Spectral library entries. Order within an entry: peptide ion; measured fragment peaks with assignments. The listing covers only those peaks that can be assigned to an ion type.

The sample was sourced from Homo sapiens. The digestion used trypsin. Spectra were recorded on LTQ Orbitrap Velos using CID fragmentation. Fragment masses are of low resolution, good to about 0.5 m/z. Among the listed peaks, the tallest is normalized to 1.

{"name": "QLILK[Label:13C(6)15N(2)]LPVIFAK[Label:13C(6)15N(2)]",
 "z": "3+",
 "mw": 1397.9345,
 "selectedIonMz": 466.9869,
 "x": [226.25, 337.30, 341.64, 350.40, 373.35, 398.39, 486.31, 487.31, 522.73, 579.41, 585.18, 586.32, 682.43, 683.32, 795.50],
 "y": [0.041, 0.121, 1.000, 0.401, 0.056, 0.289, 0.266, 0.057, 0.159, 0.398, 0.148, 0.226, 0.709, 0.244, 0.062],
 "annotation": ["y2", "b3-H2O", "y6++", "b6-H2O++", "y3", "y7++", "y4", "y4 M+1", "y9++", "y10++", "y5", "b5-H2O", "y6", "y6 M+1", "y7"]}
Confidence in the match: very strong

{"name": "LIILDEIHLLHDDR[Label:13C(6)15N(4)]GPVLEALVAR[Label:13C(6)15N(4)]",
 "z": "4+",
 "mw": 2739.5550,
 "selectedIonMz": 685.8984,
 "x": [474.36, 658.42, 763.61, 784.46, 801.48, 838.86, 841.25, 966.08],
 "y": [0.055, 0.119, 0.225, 0.049, 0.402, 1.000, 0.062, 0.048],
 "annotation": ["b8++", "y12++", "y20+++ or y7-H2O", "y14++", "y21+++", "y22+++", "y15++", "y17++"]}
Confidence in the match: very strong

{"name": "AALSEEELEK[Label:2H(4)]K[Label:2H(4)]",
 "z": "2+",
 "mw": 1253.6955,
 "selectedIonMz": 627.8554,
 "x": [283.34, 394.28, 525.47, 547.74, 557.22, 592.60, 601.01, 654.39, 712.42, 783.46, 912.50, 913.54, 982.47, 999.44, 1000.51, 1112.66],
 "y": [0.045, 0.044, 0.046, 0.113, 0.153, 1.000, 0.155, 0.058, 0.046, 0.076, 0.100, 0.070, 0.045, 0.289, 0.212, 0.049],
 "annotation": ["y2", "y3-H2O", "y4", "y9-H2O++", "y9++", "y10++", "b6", "y5", "b7-H2O", "y6", "y7", "y7 M+1", "y8-NH3", "y8", "y8 M+1", "y9"]}
Confidence in the match: very strong

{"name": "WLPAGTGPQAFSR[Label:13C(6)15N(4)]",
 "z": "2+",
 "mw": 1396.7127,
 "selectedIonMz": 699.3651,
 "x": [549.77, 715.39, 716.43, 772.39, 773.35, 873.35, 874.30, 930.42, 931.37, 1001.45, 1002.45, 1098.48, 1099.49],
 "y": [1.000, 0.081, 0.013, 0.112, 0.035, 0.041, 0.010, 0.101, 0.020, 0.037, 0.016, 0.150, 0.082],
 "annotation": ["y11++", "y6", "y6 M+1", "y7", "y7 M+1", "y8", "y8 M+1", "y9", "y9 M+1", "y10", "y10 M+1", "y11", "y11 M+1"]}
Confidence in the match: very strong